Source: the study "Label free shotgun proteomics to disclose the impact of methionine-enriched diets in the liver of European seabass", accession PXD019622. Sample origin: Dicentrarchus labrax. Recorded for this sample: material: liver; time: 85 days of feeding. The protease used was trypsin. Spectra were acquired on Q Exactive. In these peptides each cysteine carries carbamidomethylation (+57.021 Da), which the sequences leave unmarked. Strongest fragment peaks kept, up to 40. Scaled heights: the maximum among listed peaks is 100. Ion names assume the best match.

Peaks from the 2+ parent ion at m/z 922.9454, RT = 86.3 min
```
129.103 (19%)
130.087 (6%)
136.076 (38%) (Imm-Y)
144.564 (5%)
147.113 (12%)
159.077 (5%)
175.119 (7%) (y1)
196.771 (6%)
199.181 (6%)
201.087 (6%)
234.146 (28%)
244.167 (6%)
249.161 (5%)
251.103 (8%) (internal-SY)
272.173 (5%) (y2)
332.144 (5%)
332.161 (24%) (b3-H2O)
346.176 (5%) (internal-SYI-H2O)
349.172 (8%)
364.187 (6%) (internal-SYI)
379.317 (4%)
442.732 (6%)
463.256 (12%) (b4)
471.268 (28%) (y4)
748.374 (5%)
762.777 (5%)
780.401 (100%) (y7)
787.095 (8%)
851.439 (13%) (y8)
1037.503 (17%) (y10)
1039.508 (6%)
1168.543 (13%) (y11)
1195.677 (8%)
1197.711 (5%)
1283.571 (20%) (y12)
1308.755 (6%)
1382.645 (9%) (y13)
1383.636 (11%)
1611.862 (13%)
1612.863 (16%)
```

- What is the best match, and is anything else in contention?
  VSYIVDMDAAPPDQAPR - 0.99

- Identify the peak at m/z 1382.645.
  The signal at m/z 1382.645 corresponds to y13, namely the last 13 residues (VDMDAAPPDQAPR), charge 1+.